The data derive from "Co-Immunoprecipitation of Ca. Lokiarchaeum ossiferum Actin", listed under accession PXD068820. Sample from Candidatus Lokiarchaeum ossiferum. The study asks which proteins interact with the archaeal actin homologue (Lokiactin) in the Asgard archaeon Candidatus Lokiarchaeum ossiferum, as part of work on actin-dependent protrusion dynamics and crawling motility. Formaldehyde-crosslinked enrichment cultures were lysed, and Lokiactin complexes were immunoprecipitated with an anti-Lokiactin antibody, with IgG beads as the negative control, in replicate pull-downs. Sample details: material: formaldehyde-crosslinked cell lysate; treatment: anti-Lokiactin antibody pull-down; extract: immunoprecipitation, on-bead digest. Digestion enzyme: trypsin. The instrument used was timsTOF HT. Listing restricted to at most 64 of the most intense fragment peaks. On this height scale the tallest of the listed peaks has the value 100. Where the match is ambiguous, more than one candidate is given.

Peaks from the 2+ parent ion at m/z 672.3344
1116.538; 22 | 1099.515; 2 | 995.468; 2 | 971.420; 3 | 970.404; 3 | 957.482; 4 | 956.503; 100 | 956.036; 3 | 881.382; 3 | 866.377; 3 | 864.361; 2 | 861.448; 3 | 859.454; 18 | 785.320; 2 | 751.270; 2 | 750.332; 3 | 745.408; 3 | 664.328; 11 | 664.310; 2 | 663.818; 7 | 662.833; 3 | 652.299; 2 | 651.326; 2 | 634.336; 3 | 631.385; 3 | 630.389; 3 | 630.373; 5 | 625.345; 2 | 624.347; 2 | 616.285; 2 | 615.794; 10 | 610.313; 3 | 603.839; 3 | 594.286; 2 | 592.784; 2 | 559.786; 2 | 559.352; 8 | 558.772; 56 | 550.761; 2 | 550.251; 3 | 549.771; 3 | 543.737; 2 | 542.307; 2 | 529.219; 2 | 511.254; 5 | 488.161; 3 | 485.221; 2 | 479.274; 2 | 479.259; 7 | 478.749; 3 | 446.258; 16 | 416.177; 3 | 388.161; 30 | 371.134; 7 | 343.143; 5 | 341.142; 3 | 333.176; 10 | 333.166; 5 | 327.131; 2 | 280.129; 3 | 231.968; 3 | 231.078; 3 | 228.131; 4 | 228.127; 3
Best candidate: LNC[+57.0215]PNDAILGEK
Confidence: 99%
Also possible: none found
Explained intensity: 71%
Species: Candidatus Lokiarchaeum
Measured neutral mass: 1342.654 Da
Residues whose order the peaks leave open: G10-K12
Fragment annotation: b(2) (228.13); internal PND (327.13); y(3) (333.18); b(3)-NH3 (371.13); b(3) (388.16); y(4) (446.26); y(9)^2 (478.75); b(4) (485.22); internal PNDAI (511.25); y(10)-H2O^2 (549.77); y(10)-NH3^2 (550.25); y(10)^2 (558.77); y(5) (559.35); y(11)^2 (615.79); y(6) (630.39); parent-NH3^2 (663.82); y(7) (745.41); b(7) (785.32); y(8) (859.45); b(8)-NH3 (881.38); y(9) (956.50); y(10)-NH3 (1099.52); y(10) (1116.54)